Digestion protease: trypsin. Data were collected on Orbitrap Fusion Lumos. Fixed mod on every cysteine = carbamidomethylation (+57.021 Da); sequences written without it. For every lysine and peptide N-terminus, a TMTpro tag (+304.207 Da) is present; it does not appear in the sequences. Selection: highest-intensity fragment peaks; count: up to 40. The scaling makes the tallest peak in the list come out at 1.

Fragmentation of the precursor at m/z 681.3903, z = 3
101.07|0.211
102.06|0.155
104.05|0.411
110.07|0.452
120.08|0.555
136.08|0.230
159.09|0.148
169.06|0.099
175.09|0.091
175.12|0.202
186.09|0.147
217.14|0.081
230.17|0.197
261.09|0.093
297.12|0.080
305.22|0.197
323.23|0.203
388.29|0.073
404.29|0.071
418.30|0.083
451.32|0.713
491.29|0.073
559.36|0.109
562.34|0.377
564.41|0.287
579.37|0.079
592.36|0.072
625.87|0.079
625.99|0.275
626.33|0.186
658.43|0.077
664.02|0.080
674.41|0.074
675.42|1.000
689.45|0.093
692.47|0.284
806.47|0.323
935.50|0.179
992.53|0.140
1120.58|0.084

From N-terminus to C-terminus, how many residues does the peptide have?
Residues: 12.

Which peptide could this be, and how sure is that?
WALMEGQMVQLK
How sure: 0.99

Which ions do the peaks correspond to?
451.32 y1; 564.41 y2; 692.47 y3; 491.29 b1; 562.34 b2; 675.42 b3; 806.47 b4; 935.50 b5; 992.53 b6; 1120.58 b7; 186.09 internal-GQ; 261.09 internal-ME; 101.07 imm. Q; 102.06 imm. E; 104.05 imm. M; 159.09 imm. W; 305.22 whole tag

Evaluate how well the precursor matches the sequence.
Using the theoretical m/z of 681.3856, one obtains an error of +6.9 ppm.